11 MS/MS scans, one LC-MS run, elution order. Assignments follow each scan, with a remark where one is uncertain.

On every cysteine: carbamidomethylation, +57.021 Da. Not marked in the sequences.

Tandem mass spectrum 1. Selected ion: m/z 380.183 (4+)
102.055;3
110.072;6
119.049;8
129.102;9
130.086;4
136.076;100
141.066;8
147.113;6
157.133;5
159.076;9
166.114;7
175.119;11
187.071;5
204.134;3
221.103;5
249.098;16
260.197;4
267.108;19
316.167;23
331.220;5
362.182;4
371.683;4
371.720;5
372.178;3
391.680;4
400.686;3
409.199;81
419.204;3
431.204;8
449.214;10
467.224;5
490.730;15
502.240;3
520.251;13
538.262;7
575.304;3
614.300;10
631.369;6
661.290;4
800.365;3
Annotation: 136.076 -> imm Y | 409.199 -> y7++ | 316.167 -> y5++ | 267.108 -> b2 | 249.098 -> b2-H2O | 490.730 -> y8++ | 520.251 -> b5-H2O | 175.119 -> y1 | 614.300 -> y5-NH3 | 449.214 -> b4-H2O | 159.076 -> internal-SA | 141.066 -> internal-SA-H2O | 538.262 -> b5 | 166.114 -> y2++ | 110.072 -> imm H | 331.220 -> y2 | 467.224 -> b4 | 187.071 -> internal-GE | 371.683 -> y6-H2O++ | 362.182 -> b3-H2O | 400.686 -> y7-NH3++ | 372.178 -> y6-NH3++ | 102.055 -> a1 | 800.365 -> y7-NH3
Top candidate: EHISAYGEGNERR [near certain]
Mods: none
Order not shown by the fragments: E1-H2, I3-S4, G7-E8, G9-E11

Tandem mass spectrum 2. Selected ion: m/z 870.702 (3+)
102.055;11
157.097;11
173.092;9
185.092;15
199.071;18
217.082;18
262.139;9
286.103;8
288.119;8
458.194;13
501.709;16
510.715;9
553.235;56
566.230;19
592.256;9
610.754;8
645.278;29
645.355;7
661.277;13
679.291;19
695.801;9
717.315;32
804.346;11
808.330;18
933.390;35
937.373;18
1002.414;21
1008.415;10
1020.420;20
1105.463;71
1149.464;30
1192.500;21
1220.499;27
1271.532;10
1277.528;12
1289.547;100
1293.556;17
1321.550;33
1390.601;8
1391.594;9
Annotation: 1289.547 -> y13 | 1105.463 -> y11 | 553.235 -> y11++ | 933.390 -> b9 | 1321.550 -> b13 | 717.315 -> b7 | 1149.464 -> b11 | 645.278 -> y13++ | 1220.499 -> b12 | 1192.500 -> y12 | 1002.414 -> b10-H2O | 1020.420 -> b10 | 566.230 -> b11-H2O++ | 679.291 -> y7 | 217.082 -> internal-DT | 937.373 -> y9 | 808.330 -> y8 | 199.071 -> internal-DT-H2O | 1293.556 -> a13 | 501.709 -> b10-H2O++ | 185.092 -> internal-PS | 458.194 -> b9-H2O++ | 661.277 -> b13++ | 157.097 -> internal-PS-CO | 102.055 -> imm E | 804.346 -> b8 | 1008.415 -> y10 | 1271.532 -> y13-H2O | 695.801 -> y14++ | 173.092 -> internal-TA | 592.256 -> y6 | 510.715 -> b10++ | 262.139 -> y2 | 1391.594 -> y14 M+1 | 1390.601 -> y14 | 610.754 -> b12++ | 288.119 -> y6-NH3++
Top candidate: RDTAGSESESEATPSPAEESGSGEDK [near certain]
Mods: none
Order not shown by the fragments: R1-E7, G21-E24, D25-K26

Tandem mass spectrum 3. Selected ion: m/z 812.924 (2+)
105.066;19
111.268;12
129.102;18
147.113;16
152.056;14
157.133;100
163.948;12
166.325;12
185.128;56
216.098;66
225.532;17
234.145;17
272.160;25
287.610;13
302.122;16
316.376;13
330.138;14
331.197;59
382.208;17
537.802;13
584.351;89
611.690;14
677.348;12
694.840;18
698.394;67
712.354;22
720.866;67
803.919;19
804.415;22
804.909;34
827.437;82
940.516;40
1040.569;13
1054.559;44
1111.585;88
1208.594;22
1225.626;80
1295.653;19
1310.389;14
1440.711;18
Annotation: 157.133 -> a2 | 584.351 -> y5 | 1111.585 -> y10 | 827.437 -> y7 | 1225.626 -> y11 | 720.866 -> y13++ | 698.394 -> y6 | 216.098 -> internal-SQ | 331.197 -> y3 | 185.128 -> b2 | 1054.559 -> y9 | 940.516 -> y8 | 804.909 -> parent-NH3++ M+1 | 272.160 -> b3 | 1208.594 -> y11-NH3 | 804.415 -> parent-NH3++ | 712.354 -> y13-NH3++ | 803.919 -> parent-H2O++ | 1440.711 -> y13 | 129.102 -> y1-H2O | 382.208 -> b4-H2O | 234.145 -> y2 | 147.113 -> y1 | 330.138 -> internal-SQN | 677.348 -> y12++
Top candidate: ALSQNGNIENPRPSK [near certain]
Mods: none
Order not shown by the fragments: A1-L2, P11-R12

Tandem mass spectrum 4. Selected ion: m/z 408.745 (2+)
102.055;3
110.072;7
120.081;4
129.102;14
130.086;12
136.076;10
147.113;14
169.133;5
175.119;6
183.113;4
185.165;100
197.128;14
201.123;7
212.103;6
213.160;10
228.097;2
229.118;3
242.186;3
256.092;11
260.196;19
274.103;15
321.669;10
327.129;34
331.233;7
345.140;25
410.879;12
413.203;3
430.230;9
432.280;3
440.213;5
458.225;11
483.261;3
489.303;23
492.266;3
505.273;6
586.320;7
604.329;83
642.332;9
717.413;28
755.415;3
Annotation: 185.165 -> a2 | 604.329 -> y6 | 717.413 -> y7 | 345.140 -> internal-DGTA | 489.303 -> y5 | 260.196 -> y2 | 274.103 -> internal-DGT | 129.102 -> y1-H2O | 147.113 -> y1 | 130.086 -> y1-NH3 | 256.092 -> internal-DGT-H2O | 213.160 -> b2 | 201.123 -> internal-ID-CO | 586.320 -> y6-H2O | 331.233 -> y3 | 229.118 -> internal-ID | 242.186 -> y2-H2O | 432.280 -> y4
Top candidate: VIDGTAIK [near certain]
Mods: none
Order not shown by the fragments: none

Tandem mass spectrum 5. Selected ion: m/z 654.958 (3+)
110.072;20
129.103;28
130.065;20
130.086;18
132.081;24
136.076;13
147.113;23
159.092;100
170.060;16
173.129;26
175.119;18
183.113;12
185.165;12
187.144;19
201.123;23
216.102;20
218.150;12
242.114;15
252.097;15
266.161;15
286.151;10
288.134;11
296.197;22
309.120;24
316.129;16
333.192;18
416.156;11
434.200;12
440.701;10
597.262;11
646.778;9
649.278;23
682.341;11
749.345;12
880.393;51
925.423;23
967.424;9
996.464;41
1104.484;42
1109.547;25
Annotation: 159.092 -> imm W | 1104.484 -> y9 | 129.103 -> y1-H2O | 649.278 -> parent-NH3+++ | 147.113 -> y1 | 110.072 -> imm H | 333.192 -> y2 | 130.086 -> y1-NH3 | 316.129 -> b2 | 266.161 -> internal-HK | 136.076 -> imm Y | 749.345 -> y6 | 416.156 -> internal-YDH | 288.134 -> a2
Top candidate: WEYDHKPEEGTEEWK [very likely]
Mods: none
Order not shown by the fragments: W1-E2, Y3-K6, P7-E9, G10-E13

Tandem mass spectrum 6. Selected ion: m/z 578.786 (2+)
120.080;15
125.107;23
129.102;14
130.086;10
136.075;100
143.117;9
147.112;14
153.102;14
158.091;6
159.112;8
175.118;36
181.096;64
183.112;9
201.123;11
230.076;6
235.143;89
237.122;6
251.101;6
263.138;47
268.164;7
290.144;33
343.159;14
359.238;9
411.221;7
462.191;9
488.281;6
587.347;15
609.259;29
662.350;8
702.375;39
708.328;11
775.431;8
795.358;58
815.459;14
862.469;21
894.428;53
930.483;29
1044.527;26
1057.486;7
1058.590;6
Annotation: 136.075 -> imm Y | 235.143 -> a2 | 795.358 -> y7 | 894.428 -> y8 | 263.138 -> b2 | 175.118 -> y1 | 290.144 -> y2 | 609.259 -> y5 | 120.080 -> imm F | 708.328 -> y6 | 462.191 -> y4 | 1057.486 -> y9 | 158.091 -> y1-NH3
Top candidate: VYVSVFGDDR [near certain]
Mods: none
Order not shown by the fragments: G7-D8
Likely co-fragmented peptide: INDIDVEALR [z=2] - 343.159 -> b3 | 359.238 -> y3 | 488.281 -> y4 | 587.347 -> y5 | 702.375 -> y6 | 815.459 -> y7 | 930.483 -> y8 | 1044.527 -> y9

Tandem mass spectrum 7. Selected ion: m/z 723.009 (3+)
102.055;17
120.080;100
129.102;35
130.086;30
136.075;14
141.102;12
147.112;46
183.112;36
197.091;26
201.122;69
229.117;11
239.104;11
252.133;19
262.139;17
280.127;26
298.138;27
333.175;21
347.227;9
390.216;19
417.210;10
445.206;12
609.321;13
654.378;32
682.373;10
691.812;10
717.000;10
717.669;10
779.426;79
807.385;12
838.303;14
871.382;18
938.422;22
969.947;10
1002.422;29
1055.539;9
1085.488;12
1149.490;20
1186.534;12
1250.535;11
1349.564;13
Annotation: 147.112 -> y1 | 129.102 -> y1-H2O | 654.378 -> y6 | 130.086 -> y1-NH3 | 102.055 -> a1 | 136.075 -> imm Y | 717.000 -> parent-H2O+++
Top candidate: EYLSSTGSGIMEEEPPEALK [toss-up]

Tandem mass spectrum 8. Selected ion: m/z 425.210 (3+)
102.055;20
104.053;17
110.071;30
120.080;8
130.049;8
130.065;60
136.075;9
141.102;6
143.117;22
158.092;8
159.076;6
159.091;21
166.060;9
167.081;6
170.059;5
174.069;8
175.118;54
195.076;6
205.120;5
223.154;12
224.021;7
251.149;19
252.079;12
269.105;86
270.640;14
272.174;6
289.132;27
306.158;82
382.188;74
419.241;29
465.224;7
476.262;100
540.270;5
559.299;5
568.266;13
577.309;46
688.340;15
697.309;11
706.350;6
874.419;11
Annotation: 476.262 -> y4 | 269.105 -> b2 | 306.158 -> y2 | 382.188 -> b3 | 175.118 -> y1 | 577.309 -> y5 | 110.071 -> imm H | 419.241 -> y3 | 289.132 -> y2-NH3 | 159.091 -> imm W | 102.055 -> imm E | 251.149 -> internal-HL | 104.053 -> imm M | 688.340 -> y6-H2O | 568.266 -> b4 | 223.154 -> internal-HL-CO | 697.309 -> b5 | 874.419 -> y7-H2O | 158.092 -> y1-NH3 | 159.076 -> internal-TG | 706.350 -> y6 | 559.299 -> y5-H2O | 540.270 -> a4
Top candidate: MHLWETGIMR [near certain]
Mods: none
Order not shown by the fragments: M1-H2

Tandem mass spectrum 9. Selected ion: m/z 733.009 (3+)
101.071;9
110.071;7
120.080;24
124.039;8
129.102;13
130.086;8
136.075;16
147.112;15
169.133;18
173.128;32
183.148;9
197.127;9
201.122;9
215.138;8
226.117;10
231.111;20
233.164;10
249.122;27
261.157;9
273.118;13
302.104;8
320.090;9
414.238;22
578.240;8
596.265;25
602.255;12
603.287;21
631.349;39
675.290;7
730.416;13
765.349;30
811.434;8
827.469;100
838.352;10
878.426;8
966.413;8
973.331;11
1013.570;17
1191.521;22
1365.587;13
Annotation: 249.122 -> a2 | 596.265 -> y9++ | 120.080 -> imm F | 1191.521 -> y9 | 136.075 -> imm Y | 147.112 -> y1 | 1365.587 -> y11 | 129.102 -> y1-H2O | 273.118 -> internal-SGQ | 602.255 -> b6-H2O | 838.352 -> y6 | 101.071 -> imm Q | 966.413 -> y7 | 130.086 -> y1-NH3 | 675.290 -> y5 | 110.071 -> imm H
Top candidate: EFSGQALVSSPQQYMEMHK [very likely]
Mods: none
Order not shown by the fragments: E1-V8, P11-Q12, M15-H18

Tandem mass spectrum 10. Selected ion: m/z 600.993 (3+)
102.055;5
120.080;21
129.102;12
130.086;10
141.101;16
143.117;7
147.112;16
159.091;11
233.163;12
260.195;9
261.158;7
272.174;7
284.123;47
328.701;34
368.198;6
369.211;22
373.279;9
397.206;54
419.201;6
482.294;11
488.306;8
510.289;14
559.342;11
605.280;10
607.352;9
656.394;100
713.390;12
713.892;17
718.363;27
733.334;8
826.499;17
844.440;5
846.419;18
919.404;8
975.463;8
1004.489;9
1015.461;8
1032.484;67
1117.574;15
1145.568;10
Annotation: 656.394 -> y6 | 1032.484 -> b8 | 397.206 -> internal-EGLP | 284.123 -> internal-PAD | 328.701 -> y6++ | 718.363 -> b5 | 120.080 -> imm F | 846.419 -> b6 | 826.499 -> y8 | 147.112 -> y1 | 1117.574 -> a9 | 510.289 -> internal-PADLI | 129.102 -> y1-H2O | 159.091 -> imm W | 559.342 -> y5 | 130.086 -> y1-NH3 | 605.280 -> internal-WRFD | 1145.568 -> b9 | 260.195 -> y2 | 1004.489 -> a8 | 373.279 -> y3 | 975.463 -> b7 | 488.306 -> y4 | 1015.461 -> b8-NH3 | 272.174 -> a2 | 419.201 -> internal-RFD | 102.055 -> imm E | 844.440 -> y14++
Top candidate: LWRFDQEGLPADLIK [near certain]
Mods: none
Order not shown by the fragments: W2-D5

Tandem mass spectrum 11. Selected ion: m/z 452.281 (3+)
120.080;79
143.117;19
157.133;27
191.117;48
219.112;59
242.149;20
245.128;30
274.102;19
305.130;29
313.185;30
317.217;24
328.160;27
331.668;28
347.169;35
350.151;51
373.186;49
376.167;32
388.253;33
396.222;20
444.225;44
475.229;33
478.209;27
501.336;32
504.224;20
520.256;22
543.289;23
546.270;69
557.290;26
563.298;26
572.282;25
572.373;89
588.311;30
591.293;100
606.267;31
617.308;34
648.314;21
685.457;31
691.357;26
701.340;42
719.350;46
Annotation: 572.373 -> y6 | 388.253 -> y4 | 501.336 -> y5 | 685.457 -> y7 | 557.290 -> b6 | 317.217 -> y3 | 143.117 -> a2
Top candidate: VALTGDIIALAGLK [very likely]
Mods: none
Order not shown by the fragments: V1-D6, G12-K14

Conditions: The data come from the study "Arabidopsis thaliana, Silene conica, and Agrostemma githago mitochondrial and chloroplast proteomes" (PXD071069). The study asks how loss of mitochondrial tRNA and ribosomal protein genes has reshaped the mitochondrial translation machinery, by comparing proteomes of purified mitochondria, purified chloroplasts and total leaf tissue across flowering plants with different mitochondrial gene content. Two biological replicates were taken per species and sample type. This subset holds the Arabidopsis thaliana purified chloroplast replicates. Experimental condition: organism: Arabidopsis thaliana; strain: Col-0; material: purified chloroplasts from rosette leaves; time: about 9 weeks after sowing; medium: potting mix, short day (10 h light); extract: PreOmics iST lysis, S-trap tryptic digest. Proteolytic enzyme: trypsin. Spectra were acquired by HCD fragmentation; the instrument was Q Exactive HF.